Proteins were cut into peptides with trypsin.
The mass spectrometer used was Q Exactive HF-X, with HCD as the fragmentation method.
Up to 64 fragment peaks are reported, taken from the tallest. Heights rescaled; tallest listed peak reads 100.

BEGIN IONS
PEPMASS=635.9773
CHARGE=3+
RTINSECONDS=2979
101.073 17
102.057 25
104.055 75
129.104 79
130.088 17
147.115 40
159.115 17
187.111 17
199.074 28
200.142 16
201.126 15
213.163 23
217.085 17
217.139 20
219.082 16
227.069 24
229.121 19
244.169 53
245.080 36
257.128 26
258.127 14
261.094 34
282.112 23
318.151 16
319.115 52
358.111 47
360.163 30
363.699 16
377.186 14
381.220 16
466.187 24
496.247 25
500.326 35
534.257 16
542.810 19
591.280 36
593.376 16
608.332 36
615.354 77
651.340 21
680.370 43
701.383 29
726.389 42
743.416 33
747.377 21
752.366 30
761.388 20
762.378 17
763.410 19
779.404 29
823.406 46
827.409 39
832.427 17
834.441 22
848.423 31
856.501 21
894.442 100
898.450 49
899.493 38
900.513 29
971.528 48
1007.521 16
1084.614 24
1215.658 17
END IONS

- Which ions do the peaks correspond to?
  147.115 -> y1; 244.169 -> y2; 500.326 -> y5; 615.354 -> y6; 743.416 -> y7; 856.501 -> y8; 971.528 -> y9; 1084.614 -> y10; 542.810 -> y10²⁺; 1215.658 -> y11; 608.332 -> y11²⁺; 701.383 -> y13²⁺; 245.080 -> b2; 129.104 -> y1-H2O; 130.088 -> y1-NH3; 726.389 -> y7-NH3; 363.699 -> y7-NH3²⁺; 227.069 -> b2-H2O; 358.111 -> b3-H2O; 102.057 -> a1; 217.085 -> a2; 318.151 -> int(SVM); 360.163 -> int(MLD); 101.073 -> imm Q; 104.055 -> imm M

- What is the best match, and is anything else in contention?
  EDMESVMLDIQN[+0.9840]GAKPK
ID confidence: 0.99